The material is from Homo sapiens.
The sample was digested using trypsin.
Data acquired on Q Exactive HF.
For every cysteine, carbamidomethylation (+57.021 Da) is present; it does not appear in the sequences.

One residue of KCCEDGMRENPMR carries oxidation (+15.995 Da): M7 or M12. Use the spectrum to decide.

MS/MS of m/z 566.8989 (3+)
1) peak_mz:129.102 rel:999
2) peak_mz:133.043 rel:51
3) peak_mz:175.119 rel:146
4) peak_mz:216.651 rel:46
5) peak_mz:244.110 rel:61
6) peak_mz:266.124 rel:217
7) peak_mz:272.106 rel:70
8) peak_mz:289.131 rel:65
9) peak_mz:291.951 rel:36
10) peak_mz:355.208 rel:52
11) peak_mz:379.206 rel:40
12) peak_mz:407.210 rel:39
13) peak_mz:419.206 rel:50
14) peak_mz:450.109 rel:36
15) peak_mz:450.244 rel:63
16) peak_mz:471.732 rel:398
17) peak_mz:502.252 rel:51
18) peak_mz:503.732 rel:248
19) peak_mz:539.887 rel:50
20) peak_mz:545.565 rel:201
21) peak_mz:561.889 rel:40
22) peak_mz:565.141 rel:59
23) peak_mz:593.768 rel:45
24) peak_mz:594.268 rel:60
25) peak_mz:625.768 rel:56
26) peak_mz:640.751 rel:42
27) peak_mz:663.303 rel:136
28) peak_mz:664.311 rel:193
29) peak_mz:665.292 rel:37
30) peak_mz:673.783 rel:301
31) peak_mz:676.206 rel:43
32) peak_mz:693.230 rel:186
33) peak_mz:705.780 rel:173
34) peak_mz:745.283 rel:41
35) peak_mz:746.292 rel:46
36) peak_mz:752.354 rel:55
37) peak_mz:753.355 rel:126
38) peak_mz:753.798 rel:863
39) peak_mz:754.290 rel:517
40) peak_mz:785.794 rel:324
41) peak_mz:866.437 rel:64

The fragment evidence, y(3) at 419.206 and b(10)++ at 640.751, agrees with M12 but not with M7. The site is M12, and the peptide is written KCCEDGMRENPM(ox)R.

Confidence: high, 98%
Ion assignments: [(133.043, "Imm-C(cam)"), (175.119, "y(1)"), (272.106, "b(2)-NH3"), (289.131, "b(2)"), (355.208, "y(3)-CH4SO"), (419.206, "y(3)"), (450.109, "internal-CCE"), (471.732, "y(8)-CH4SO++"), (503.732, "y(8)++"), (545.565, "precursor-CH4SO+++"), (565.141, "internal-CCED"), (593.768, "y(10)-CH4SO++"), (594.268, "y(10)-CH4SO++ iso1"), (625.768, "y(10)++"), (640.751, "b(10)++"), (673.783, "y(11)-CH4SO++"), (676.206, "b(5)-NH3"), (693.230, "b(5)"), (705.780, "y(11)++"), (753.798, "y(12)-CH4SO++"), (785.794, "y(12)++")]